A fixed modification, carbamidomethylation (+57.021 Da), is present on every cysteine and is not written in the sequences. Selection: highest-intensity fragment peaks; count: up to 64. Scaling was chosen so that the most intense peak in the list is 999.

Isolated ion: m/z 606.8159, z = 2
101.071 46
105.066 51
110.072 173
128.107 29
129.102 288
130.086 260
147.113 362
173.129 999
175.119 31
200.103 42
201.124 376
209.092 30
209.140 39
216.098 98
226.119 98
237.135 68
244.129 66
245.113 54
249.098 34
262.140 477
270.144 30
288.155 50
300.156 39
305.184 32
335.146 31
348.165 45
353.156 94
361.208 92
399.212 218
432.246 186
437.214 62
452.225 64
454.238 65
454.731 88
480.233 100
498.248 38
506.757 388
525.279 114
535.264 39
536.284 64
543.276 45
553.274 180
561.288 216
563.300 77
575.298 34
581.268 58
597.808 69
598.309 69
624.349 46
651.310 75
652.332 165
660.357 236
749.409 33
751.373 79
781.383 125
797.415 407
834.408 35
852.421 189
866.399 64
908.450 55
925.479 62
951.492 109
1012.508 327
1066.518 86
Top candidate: SLSQHVEAVDK
Reliability: 0.99
Monoisotopic mass: 1211.6146 Da; Precursor mass error: +2.2 ppm; Share of listed intensity explained: 87%; Cleavages seen: 10 of 10; Protein match: Cerebellar degeneration-related protein 2-like (CDR2L, Q86X02); Location: 417-427; Organism: Homo sapiens; Observed mass: 1211.617 Da
Fragment assignments: {"a2": 173.129, "y2": 262.140, "y7": 797.415, "y9(2+)": 506.757, "b2": 201.124, "y1": 147.113, "y9": 1012.508, "y1-18": 129.102, "y1-17": 130.086, "y6": 660.357, "y7(2+)": 399.212, "y5": 561.288, "b8": 852.421, "y4": 432.246, "b5": 553.274, "imm. H": 110.072, "b7": 781.383, "a5": 525.279, "b9": 951.492, "internal SQ": 216.098, "internal SQH": 353.156, "y3": 361.208, "y8-17(2+)": 454.731, "b10": 1066.518, "y10(2+)": 563.300, "p-18(2+)+i": 598.309, "p-18(2+)": 597.808, "internal HV": 237.135, "y2-18": 244.129, "y8-18(2+)": 454.238, "internal SQHV": 452.225, "internal HVEA": 437.214, "y8": 925.479, "y8-17": 908.450, "y2-17": 245.113, "b3": 288.155, "imm. Q": 101.071, "y5-18": 543.276, "internal VEA": 300.156, "internal HV-28": 209.140, "b5-18": 535.264, "y9-17(2+)": 498.248, "b8-18": 834.408, "internal SQH-18": 335.146, "b3-18": 270.144}

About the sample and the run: Organism of origin: Homo sapiens. Sample details: material: cell line; strain: OVISE. Proteolysis: trypsin. Which fragmentation method? HCD.